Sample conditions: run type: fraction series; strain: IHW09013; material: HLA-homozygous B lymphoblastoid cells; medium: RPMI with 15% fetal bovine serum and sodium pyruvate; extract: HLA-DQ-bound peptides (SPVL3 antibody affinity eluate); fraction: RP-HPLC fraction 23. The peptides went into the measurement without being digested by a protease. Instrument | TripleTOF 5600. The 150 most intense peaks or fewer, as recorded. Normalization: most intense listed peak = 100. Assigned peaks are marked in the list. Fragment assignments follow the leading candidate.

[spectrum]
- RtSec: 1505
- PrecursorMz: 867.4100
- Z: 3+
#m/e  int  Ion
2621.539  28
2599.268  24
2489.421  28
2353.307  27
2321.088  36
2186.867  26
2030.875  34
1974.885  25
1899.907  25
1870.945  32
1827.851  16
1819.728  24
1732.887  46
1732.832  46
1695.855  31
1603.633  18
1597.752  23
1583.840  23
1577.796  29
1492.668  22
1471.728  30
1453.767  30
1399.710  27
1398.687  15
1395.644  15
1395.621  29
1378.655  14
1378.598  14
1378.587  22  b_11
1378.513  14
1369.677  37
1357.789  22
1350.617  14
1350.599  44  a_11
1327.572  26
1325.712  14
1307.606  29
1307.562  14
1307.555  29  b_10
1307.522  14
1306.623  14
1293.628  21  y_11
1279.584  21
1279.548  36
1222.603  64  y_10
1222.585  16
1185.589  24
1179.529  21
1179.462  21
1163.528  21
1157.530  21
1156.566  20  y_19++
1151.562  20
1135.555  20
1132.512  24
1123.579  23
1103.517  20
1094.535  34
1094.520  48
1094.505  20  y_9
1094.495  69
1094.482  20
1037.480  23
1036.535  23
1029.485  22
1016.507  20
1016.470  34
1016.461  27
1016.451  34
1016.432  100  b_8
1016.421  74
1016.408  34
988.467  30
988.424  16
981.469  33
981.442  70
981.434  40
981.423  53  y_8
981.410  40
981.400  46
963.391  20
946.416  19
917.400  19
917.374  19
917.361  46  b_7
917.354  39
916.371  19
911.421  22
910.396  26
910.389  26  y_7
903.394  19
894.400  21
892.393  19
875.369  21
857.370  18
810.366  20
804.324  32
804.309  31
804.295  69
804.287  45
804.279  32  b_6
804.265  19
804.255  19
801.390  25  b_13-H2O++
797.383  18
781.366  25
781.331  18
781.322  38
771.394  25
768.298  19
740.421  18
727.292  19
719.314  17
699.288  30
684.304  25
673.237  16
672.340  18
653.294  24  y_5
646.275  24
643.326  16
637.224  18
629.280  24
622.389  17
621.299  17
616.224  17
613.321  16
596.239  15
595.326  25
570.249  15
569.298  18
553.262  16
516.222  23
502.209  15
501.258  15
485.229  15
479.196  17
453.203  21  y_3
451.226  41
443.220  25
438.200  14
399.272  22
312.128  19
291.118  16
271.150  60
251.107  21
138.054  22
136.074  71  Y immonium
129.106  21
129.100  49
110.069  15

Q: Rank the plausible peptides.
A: (+42.01)-MDDREDLVYQAKLAEQAERYD
Certainty: high, 99%

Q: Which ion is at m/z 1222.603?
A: At m/z 1222.603: y_10, corresponding to the last 10 residues (KLAEQAERYD), charge 1+.

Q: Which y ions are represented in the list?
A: y3, y5, y7, y8, y9, y10, y11 and y19.

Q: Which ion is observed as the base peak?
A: m/z 1016.432 is due to b_8, that is, the first 8 residues (MDDREDLV), charge 1+.

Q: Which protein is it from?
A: 14-3-3 protein epsilon (YWHAE, P62258), residues 1 to 21.